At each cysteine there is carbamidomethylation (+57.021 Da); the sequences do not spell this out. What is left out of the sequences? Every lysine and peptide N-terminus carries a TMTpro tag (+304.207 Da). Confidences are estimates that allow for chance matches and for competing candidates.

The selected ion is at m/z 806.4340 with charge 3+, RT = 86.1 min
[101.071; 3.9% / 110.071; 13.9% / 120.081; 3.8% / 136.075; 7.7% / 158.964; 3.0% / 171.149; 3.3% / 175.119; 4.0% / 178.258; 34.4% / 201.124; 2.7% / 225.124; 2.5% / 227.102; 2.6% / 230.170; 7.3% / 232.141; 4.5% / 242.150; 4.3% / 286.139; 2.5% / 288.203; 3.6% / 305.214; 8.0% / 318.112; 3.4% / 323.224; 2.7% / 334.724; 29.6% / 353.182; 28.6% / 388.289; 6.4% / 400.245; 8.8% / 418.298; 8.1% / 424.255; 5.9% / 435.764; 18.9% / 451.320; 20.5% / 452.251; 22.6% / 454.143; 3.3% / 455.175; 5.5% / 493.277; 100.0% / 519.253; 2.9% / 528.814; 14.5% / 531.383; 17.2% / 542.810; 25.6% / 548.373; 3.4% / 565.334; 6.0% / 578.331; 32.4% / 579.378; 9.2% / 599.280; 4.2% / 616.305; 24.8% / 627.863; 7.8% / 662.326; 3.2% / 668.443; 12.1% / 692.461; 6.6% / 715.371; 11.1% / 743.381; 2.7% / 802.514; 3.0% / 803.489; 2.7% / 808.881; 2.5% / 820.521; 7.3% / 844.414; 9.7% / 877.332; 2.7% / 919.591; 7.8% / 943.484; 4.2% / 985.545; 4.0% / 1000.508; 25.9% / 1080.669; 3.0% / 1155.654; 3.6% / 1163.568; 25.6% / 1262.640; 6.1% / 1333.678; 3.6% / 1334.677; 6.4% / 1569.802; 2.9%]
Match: LLHMADVAVYGVEVPGTEGR
Match confidence: secure, 99%
Matched intensity: 63%
Protein: Long-chain fatty acid transport protein 4 (Slc27a4, Q91VE0)
Residues: 528-547
Organism: Mus musculus
Observed mass: 2416.280 Da
Annotated peaks:
- H immonium, 110.07
- Y immonium, 136.08
- y1, 175.12
- y2, 232.14
- int(ADV), 286.14
- whole tag, 305.21
- int(MAD), 318.11
- b3²⁺, 334.72
- b4²⁺, 400.25
- b1, 418.30
- b5²⁺, 435.76
- b6²⁺, 493.28
- y5, 519.25
- b2, 531.38
- b7²⁺, 542.81
- b8²⁺, 578.33
- y6-NH3, 599.28
- y6, 616.31
- b9²⁺, 627.86
- b3, 668.44
- y7, 715.37
- y8, 844.41
- y9, 943.48
- b6, 985.55
- y10, 1000.51
- b8, 1155.65
- y11, 1163.57
- y12, 1262.64
- y13, 1333.68

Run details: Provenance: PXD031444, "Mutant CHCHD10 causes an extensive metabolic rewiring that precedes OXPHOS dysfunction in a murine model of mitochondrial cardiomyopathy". organism=Mus musculus. Sample conditions: material: heart. Proteolytic enzyme: trypsin. Mass spectrometer Orbitrap Fusion Lumos, fragmentation HCD.